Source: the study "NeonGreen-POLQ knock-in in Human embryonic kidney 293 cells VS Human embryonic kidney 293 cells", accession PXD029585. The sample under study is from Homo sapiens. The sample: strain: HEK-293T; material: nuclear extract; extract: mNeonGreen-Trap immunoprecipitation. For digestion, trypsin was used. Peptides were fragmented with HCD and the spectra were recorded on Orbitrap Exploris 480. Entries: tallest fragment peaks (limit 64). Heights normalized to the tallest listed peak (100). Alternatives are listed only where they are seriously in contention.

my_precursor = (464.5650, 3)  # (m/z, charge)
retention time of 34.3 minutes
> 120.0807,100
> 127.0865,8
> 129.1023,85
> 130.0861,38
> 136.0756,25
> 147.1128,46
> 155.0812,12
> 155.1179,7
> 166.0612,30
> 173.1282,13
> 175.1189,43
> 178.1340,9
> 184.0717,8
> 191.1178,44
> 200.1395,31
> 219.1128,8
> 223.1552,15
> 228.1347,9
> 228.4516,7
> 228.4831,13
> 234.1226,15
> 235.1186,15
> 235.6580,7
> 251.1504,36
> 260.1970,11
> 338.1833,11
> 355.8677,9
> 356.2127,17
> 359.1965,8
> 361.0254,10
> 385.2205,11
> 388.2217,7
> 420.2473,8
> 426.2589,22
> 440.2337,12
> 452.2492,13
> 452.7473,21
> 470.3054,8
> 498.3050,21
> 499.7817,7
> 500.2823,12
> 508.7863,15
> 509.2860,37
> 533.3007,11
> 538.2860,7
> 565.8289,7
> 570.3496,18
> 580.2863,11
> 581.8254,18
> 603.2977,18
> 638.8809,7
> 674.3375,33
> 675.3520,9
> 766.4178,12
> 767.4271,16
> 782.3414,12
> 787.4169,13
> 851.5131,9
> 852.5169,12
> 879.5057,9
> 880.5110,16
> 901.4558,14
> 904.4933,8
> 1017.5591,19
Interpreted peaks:
- immonium F, 120.0807
- immonium Y, 136.0756
- y(1), 175.1189
- a(2), 191.1178
- b(2), 219.1128
- y(3), 440.2337
- y(4), 603.2977
- y(5), 674.3375
- y(6), 787.4169
- y(7), 901.4558
First choice: AFGSGANLAYHQR [very high]
Chemical formula: C61H90N20O18; Calculated monoisotopic mass: 1390.6742 Da; Precursor mass error: -0.7 ppm; Matched intensity: 27%; Cleavages seen: 7 of 12; Order not shown by the fragments: A1-F2, G3-A6, H11-Q12